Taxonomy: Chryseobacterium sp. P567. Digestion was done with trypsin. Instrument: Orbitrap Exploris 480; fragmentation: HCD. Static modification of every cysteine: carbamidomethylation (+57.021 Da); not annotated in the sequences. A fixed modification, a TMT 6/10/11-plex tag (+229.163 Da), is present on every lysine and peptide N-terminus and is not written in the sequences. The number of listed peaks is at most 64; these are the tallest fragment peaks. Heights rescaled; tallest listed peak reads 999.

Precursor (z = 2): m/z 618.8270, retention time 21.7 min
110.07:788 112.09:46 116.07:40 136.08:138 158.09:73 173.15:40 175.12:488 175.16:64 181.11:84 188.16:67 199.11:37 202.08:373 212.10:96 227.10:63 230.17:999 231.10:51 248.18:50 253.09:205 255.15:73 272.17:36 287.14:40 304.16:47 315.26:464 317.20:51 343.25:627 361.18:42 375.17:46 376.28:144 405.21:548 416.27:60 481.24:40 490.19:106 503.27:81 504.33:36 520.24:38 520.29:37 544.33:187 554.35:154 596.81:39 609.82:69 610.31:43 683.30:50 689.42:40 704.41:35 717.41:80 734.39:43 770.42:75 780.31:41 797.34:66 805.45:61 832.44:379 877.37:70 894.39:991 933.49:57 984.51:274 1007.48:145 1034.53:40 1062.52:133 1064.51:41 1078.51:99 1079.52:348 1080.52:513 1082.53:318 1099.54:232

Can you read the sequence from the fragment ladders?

The precursor ion (m/z 618.8270, charge 2+) has a neutral mass of 1235.639 Da.

y series | from C-terminus | start H2O + H+ (19.018):
y1 175.12: +156.10 = R
y2 304.16: +129.04 = E
y3 405.21: +101.05 = T
y4 520.24: +115.03 = D
y5 683.30: +163.06 = Y
y6 797.34: +114.04 = N
y7 894.39: +97.05 = P
Delta mass, final y ion to intact peptide (MH+): 342.26 = L/I with the terminal +229.16

b ions: N-terminus first, starting mass one proton (1.007):
b1 343.25: +342.24 = L/I with the terminal +229.16
b3 554.35: +211.10 = a gap (could be N + P, in either order)
b4 717.41: +163.06 = Y
b5 832.44: +115.03 = D
b6 933.49: +101.05 = T
From the last b ion to the whole peptide (MH+ - H2O): 285.15 = a gap (could be E + R, or V + W, in either order)

Match: LPNYDTER, calculated mass 1235.635 Da. The steps do not tell L from I, so the letters chosen there are not shown by the ladders.

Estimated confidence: 0.99
Interpreted peaks: 230.17 = cleaved tag | 894.39 = y7 | 343.25 = b1 | 405.21 = y3 | 175.12 = y1 | 315.26 = a1 | 832.44 = b5 | 554.35 = b3 | 136.08 = imm. Y | 490.19 = internal PNYD | 212.10 = internal PN | 717.41 = b4 | 158.09 = y1-NH3 | 877.37 = y7-NH3 | 609.82 = precursor-H2O^2+ | 797.34 = y6 | 933.49 = b6 | 231.10 = internal TE | 683.30 = y5 | 304.16 = y2 | 112.09 = imm. R-NH3 | 375.17 = internal PNY | 610.31 = precursor-NH3^2+ | 780.31 = y6-NH3 | 287.14 = y2-NH3 | 689.42 = a4 | 520.24 = y4